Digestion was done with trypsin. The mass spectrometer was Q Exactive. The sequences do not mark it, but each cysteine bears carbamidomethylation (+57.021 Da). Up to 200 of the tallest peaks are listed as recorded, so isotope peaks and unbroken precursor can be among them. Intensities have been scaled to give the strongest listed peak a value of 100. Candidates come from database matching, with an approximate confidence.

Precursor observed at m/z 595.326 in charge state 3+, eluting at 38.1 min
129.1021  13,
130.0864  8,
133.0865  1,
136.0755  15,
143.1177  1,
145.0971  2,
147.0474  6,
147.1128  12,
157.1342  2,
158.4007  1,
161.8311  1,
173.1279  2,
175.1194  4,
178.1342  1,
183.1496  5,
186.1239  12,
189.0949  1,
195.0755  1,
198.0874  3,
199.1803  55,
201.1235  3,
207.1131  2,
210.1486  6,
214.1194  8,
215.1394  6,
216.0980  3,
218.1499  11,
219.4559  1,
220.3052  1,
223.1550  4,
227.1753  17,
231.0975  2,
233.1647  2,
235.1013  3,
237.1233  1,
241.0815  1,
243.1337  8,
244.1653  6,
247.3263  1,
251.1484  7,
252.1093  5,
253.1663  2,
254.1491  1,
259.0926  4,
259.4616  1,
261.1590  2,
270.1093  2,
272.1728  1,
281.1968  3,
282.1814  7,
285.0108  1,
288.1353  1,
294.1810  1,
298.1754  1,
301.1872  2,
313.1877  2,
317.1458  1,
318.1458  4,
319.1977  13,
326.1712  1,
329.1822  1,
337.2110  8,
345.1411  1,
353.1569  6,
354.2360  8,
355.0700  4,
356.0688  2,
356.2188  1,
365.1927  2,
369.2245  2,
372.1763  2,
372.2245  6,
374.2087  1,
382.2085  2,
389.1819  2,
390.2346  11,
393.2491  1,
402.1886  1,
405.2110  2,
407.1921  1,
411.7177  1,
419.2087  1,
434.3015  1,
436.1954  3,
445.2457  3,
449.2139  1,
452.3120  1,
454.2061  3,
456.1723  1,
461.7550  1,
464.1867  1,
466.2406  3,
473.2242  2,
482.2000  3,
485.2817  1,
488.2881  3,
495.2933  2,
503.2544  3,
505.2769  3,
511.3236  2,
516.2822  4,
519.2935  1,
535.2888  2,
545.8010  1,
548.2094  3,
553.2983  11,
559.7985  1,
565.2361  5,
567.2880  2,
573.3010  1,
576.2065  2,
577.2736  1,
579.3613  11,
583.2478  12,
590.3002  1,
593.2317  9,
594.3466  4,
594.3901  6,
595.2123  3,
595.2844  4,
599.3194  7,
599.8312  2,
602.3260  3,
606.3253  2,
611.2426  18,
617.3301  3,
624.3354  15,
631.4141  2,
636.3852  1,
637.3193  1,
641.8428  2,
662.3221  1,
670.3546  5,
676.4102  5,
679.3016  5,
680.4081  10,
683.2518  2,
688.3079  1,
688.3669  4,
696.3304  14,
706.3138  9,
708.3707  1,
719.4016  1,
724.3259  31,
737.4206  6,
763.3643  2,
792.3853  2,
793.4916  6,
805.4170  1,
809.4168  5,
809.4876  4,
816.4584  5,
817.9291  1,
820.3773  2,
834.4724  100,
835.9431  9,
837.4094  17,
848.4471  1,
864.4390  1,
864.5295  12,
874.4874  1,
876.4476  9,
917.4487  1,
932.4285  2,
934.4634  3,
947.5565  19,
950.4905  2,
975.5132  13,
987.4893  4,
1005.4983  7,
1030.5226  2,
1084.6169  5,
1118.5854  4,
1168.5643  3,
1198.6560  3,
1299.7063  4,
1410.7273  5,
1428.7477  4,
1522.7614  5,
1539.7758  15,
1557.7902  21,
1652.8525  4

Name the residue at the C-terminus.
The residue is lysine (K).

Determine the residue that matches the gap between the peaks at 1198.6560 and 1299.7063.
The residue mass of threonine (T) is 101.0477, which matches the gap of 101.0503.

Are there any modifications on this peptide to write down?
No reportable modification.

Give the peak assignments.
- y1 +K, 147.1128
- y2 +A, 218.1499
- y3 +T, 319.1977
- y4 +A, 390.2346
- y5 +Y, 553.2983
- y6 +A, 624.3354
- y7 +L, 737.4206
- y8 +P, 834.4724
- y9 +L, 947.5565
- y10 +H, 1084.6169
- y11 +N, 1198.6560
- y11(2+), 599.8312
- y12 +T, 1299.7063
- y13 +E, 1428.7477
- y14 +E, 1557.7902
- y15(2+) +L, 835.9431
- b2 +IL, 227.1753
- b3 +E, 356.2188
- b7, 837.4094
- b7(2+), 419.2087
- b8 +L, 950.4905
- y1-H2O, 129.1021
- y1-NH3, 130.0864
- y2-NH3, 201.1235
- y3-H2O, 301.1872
- y4-H2O, 372.2245
- y5-H2O, 535.2888
- y6-H2O, 606.3253
- y8-H2O, 816.4584
- y12-NH3(2+), 641.8428
- y13-H2O, 1410.7273
- y14-H2O, 1539.7758
- y15-H2O, 1652.8525
- b7-NH3, 820.3773
- b9-NH3, 1030.5226
- a2, 199.1803
- a7, 809.4168
- internal TN-H2O, 198.0874
- internal LE-CO, 215.1394
- internal TN, 216.0980
- internal HL-CO, 223.1550
- internal ET, 231.0975
- internal EE-H2O, 241.0815
- internal LE, 243.1337
- internal HL, 251.1484
- internal NH, 252.1093
- internal EE, 259.0926
- internal PLA, 282.1814
- internal ETN, 345.1411
- internal TNH, 353.1569
- internal NHL, 365.1927
- internal LEE, 372.1763
- internal AYAT, 407.1921
- internal PLAY, 445.2457
- internal TNHL, 466.2406
- internal LEET, 473.2242
- internal ETNH, 482.2000
- internal PLAYA, 516.2822
- internal PLAYAT, 617.3301
- immonium Y, 136.0755

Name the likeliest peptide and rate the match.
  ILEETNHLPLAYATAK - 99%
Looks chimeric with: NVVLDEFGAPK (2+), giving b2 214.1194, y2 244.1653, b3 313.1877, y5 519.2935, y7 763.3643, y8 876.4476, y9 975.5132